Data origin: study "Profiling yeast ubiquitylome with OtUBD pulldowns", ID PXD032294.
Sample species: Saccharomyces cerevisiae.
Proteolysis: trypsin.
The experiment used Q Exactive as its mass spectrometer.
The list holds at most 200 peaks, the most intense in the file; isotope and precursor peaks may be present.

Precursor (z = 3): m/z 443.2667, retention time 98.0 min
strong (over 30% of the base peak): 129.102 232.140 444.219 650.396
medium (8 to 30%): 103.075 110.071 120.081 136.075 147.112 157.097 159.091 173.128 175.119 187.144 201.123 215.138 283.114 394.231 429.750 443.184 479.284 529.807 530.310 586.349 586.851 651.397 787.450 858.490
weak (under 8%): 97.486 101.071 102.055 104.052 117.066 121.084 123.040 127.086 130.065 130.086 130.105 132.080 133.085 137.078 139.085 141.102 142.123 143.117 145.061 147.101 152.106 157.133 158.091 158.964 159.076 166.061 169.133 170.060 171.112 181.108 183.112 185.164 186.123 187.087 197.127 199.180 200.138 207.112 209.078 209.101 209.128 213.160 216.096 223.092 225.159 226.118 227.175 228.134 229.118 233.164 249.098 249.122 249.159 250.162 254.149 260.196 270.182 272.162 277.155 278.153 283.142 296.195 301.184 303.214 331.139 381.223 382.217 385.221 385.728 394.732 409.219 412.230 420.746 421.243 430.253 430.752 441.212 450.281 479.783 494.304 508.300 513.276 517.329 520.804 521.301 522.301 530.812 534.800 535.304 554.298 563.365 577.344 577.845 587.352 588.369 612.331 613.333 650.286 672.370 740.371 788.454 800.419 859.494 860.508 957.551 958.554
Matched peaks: {"175.12": "y(1)+ +R", "303.21": "y(2)+ +K", "450.28": "y(3)+ +F", "563.37": "y(4)+ +I", "650.40": "y(5)+ +S", "787.45": "y(6)+ +H", "394.23": "y(6)++", "858.49": "y(7)+ +A", "429.75": "y(7)++", "957.55": "y(8)+ +V", "479.28": "y(8)++", "529.81": "y(9)++ +T", "586.35": "y(10)++ +L", "157.10": "b(2)+ +GV", "270.18": "b(3)+ +L", "577.34": "b(11)++", "158.09": "y(1)-NH3+", "385.22": "y(6)-H2O++", "420.75": "y(7)-H2O++", "520.80": "y(9)-H2O++", "139.09": "b(2)-H2O+", "129.10": "a(2)+", "143.12": "int. VA-CO", "171.11": "int. VA", "173.13": "int. TV-CO", "181.11": "int. AH-CO", "183.11": "int. TV-H2O", "185.16": "int. VL-CO", "187.14": "int. LT-CO", "197.13": "int. LT-H2O", "201.12": "int. TV", "209.10": "int. AH", "213.16": "int. VL", "215.14": "int. LT", "254.15": "int. TVA-H2O", "272.16": "int. TVA", "409.22": "int. TVAH", "110.07": "imm. H", "120.08": "imm. F", "121.08": "imm. F isotope", "130.11": "a(2)+ isotope", "394.73": "y(6)++ isotope", "430.25": "y(7)++ isotope", "430.75": "y(7)++ 2nd isotope", "479.78": "y(8)++ isotope", "521.30": "y(9)-H2O++ isotope", "530.31": "y(9)++ isotope", "530.81": "y(9)++ 2nd isotope", "586.85": "y(10)++ isotope", "587.35": "y(10)++ 2nd isotope", "651.40": "y(5)+ isotope", "788.45": "y(6)+ isotope", "859.49": "y(7)+ isotope", "958.55": "y(8)+ isotope"}
What it could be:
1) GVLTVAHSIFKR: confident
Formula: C61H102N18O15
Error: +0.8 ppm
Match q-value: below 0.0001
Taxon: Saccharomyces cerevisiae
Observed mass: 1326.778 Da
Residues whose order the peaks leave open: G1-V2